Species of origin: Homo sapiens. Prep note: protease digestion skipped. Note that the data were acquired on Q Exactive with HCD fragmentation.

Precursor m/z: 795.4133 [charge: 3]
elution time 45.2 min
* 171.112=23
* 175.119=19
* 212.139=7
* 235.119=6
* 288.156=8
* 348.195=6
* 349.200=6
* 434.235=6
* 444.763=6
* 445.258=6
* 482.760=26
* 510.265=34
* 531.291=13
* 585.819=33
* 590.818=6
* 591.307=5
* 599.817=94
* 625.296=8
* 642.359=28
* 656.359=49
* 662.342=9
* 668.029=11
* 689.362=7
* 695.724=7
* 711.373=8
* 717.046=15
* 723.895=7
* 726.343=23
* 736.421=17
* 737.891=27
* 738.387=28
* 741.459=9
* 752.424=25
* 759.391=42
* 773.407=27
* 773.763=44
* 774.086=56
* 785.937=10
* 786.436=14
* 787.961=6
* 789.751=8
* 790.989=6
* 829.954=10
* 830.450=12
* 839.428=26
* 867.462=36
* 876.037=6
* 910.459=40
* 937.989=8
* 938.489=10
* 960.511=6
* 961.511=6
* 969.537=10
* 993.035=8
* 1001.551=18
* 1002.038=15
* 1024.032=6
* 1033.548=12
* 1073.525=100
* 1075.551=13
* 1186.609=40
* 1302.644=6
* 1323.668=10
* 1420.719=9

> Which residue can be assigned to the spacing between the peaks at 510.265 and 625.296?
That is a gap of 115.031, so it matches aspartate (D) (residue mass 115.027).

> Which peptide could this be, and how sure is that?
GKKRHEMPPHIYAITDTAYR
Est. probability: 99%

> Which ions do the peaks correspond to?
175.119 -> y1 +R, 510.265 -> y4 +TAY, 625.296 -> y5 +D, 726.343 -> y6 +T, 839.428 -> y7 +I, 910.459 -> y8 +A, 1073.525 -> y9 +Y, 1186.609 -> y10 +I, 1323.668 -> y11 +H, 662.342 -> y11^2, 1420.719 -> y12 +P, 759.391 -> y13^2 +P, 736.421 -> b6, 867.462 -> b7 +M, 434.235 -> b7^2, 482.760 -> b8^2 +P, 531.291 -> b9^2 +P, 599.817 -> b10^2 +H, 656.359 -> b11^2 +I, 737.891 -> b12^2 +Y, 773.407 -> b13^2 +A, 829.954 -> b14^2 +I, 937.989 -> b16^2 +TD, 1024.032 -> b18^2 +TA, 590.818 -> b10-18^2, 591.307 -> b10-17^2, 235.119 -> internal-PH, 348.195 -> internal-IYA, 445.258 -> internal-PPHI, 738.387 -> b12^2 isotope, 830.450 -> b14^2 isotope, 938.489 -> b16^2 isotope

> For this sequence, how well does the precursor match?
The deviation from the calculated m/z of 795.4146 is -1.6 ppm.

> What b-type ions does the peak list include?
b6, b7, b8, b9, b10, b11, b12, b13, b14, b16 and b18.